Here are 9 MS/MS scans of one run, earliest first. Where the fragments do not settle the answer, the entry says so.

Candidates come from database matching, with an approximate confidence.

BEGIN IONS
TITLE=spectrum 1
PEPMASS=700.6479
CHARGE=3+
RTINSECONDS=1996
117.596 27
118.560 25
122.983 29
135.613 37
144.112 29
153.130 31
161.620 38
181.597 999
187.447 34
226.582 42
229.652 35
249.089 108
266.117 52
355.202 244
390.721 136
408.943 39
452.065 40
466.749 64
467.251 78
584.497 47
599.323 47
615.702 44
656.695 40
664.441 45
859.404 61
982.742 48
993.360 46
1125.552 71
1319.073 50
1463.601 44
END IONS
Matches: not identified

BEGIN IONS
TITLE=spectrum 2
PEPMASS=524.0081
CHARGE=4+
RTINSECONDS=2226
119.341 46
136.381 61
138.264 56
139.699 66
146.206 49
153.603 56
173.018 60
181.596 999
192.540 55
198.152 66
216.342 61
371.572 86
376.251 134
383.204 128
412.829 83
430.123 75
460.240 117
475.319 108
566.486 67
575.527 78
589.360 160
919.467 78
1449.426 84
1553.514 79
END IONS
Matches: {"[TMTpro]-AVNPTM[Oxidation]AAPGS[Phospho]PSLSHR": "45%", "[TMTpro]-AVNPTM[Oxidation]AAPGSPSLS[Phospho]HR": "25%", "[TMTpro]-AVNPTM[Oxidation]AAPGSPS[Phospho]LSHR": "20%"}
The site of the modification is ambiguous.
Peak identities for the first candidate: 376.251 [b1+] | 475.319 [b2+] | 589.360 [b3+] | 383.204 [y7-H3PO4++] | 919.467 [y9-H3PO4+] | 460.240 [y9-H3PO4++]

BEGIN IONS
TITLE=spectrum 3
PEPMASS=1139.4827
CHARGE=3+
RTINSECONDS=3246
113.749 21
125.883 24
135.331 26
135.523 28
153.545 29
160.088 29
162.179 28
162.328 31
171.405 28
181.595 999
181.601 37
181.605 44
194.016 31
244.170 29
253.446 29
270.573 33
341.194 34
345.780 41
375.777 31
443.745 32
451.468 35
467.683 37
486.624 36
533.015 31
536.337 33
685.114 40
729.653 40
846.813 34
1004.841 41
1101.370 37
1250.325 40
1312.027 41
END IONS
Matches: no reliable match

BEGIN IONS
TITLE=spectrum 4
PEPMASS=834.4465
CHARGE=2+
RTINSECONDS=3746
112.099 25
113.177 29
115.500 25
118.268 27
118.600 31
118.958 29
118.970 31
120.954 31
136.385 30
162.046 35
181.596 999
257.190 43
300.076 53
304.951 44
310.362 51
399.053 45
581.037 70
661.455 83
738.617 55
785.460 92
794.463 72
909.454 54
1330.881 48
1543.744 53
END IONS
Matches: no confident match

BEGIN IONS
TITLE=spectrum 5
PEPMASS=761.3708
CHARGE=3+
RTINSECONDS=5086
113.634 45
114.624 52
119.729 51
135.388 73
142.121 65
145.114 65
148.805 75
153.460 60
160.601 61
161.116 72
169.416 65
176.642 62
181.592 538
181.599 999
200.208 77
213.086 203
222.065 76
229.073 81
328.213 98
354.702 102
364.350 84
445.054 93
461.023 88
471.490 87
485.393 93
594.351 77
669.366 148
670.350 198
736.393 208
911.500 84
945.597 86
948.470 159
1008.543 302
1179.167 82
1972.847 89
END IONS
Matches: no confident match

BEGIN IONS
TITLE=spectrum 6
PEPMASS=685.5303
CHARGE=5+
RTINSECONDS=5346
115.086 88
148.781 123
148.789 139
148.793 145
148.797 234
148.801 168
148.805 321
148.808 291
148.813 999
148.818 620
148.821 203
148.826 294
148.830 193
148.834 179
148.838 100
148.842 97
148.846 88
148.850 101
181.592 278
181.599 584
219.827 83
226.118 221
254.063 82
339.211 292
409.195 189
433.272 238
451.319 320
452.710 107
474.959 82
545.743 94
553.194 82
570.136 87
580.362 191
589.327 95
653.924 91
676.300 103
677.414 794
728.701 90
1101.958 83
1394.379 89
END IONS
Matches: {"[TMTpro]-QSS[Phospho]MDSEGNFNPQPVDTSNITIPEK[TMTpro]": "20%", "[TMTpro]-QS[Phospho]SMDSEGNFNPQPVDTSNITIPEK[TMTpro]": "20%", "[TMTpro]-QSSMDS[Phospho]EGNFNPQPVDTSNITIPEK[TMTpro]": "10%", "[TMTpro]-QSSMDSEGNFNPQPVDTS[Phospho]NITIPEK[TMTpro]": "5%"}
The site of the modification is ambiguous.
Peak identities for the first candidate: 451.319 [y1+] | 580.362 [y2+] | 677.414 [y3+] | 339.211 [y3++] | 433.272 [b1+] | 589.327 [b3-H3PO4+]

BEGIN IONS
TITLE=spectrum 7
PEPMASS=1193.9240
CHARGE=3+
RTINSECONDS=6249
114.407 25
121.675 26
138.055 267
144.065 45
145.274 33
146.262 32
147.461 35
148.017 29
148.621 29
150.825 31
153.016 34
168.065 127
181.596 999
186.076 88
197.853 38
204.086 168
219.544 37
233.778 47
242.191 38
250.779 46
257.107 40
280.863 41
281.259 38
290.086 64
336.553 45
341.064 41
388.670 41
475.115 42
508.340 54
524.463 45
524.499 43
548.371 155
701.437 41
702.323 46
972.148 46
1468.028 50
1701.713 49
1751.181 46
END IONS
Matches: no peptide assigned

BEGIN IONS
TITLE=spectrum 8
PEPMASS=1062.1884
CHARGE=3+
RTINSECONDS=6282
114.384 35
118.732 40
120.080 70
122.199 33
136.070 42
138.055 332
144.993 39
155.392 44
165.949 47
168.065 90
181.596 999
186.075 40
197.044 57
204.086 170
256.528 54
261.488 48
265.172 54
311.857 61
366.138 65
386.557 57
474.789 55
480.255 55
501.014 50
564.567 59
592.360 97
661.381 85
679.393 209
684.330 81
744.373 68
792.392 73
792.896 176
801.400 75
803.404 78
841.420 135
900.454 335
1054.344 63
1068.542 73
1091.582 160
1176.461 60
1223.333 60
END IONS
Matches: {"[TMTpro]-SVTSPISDFPAPPPYSAVS[Phospho]PPPEAFSR": "90%"}
Calculated mass: 3183.5490 Da
Peak identities: 480.255 [y4+] | 803.404 [y7+] | 900.454 [y8+] | 592.360 [b3+] | 679.393 [b4+] | 1091.582 [b8+] | 1068.542 [y10-H3PO4+] | 792.392 [y15-H3PO4++] | 661.381 [b4-H2O+] | 120.080 [Imm-F]

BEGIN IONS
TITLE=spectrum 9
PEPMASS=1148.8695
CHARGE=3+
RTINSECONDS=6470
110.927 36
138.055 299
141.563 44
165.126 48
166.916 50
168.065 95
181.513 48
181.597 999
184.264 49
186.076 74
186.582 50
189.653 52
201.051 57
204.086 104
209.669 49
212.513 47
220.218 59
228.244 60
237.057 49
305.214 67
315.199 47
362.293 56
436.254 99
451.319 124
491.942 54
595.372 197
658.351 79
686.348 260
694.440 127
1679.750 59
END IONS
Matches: {"[TMTpro]-MSYPETVDEILDVS[Phospho]EDEGDELVGSK[TMTpro]": "35%", "[TMTpro]-MSYPET[Phospho]VDEILDVSEDEGDELVGSK[TMTpro]": "25%"}
The site of the modification is ambiguous.
Peak identities for the first candidate: 451.319 [y1+] | 595.372 [y3+] | 694.440 [y4+] | 436.254 [b1+] | 686.348 [b3+] | 658.351 [a3+] | 305.214 [whole tag]

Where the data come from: Sample: Mus musculus. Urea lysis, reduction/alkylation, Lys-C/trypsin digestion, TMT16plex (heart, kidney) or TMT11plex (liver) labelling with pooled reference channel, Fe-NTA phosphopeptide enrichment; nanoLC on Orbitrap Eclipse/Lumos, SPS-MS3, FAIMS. The sample: strain: Collaborative Cross strains (mixed in multiplex); material: heart; treatment: fasted 6 hours; extract: Fe-NTA phosphopeptide enrichment; multiplexed samples: male and female mice of 58 Collaborative Cross strains plus pooled reference. Digest: trypsin. How were the ions fragmented? By HCD.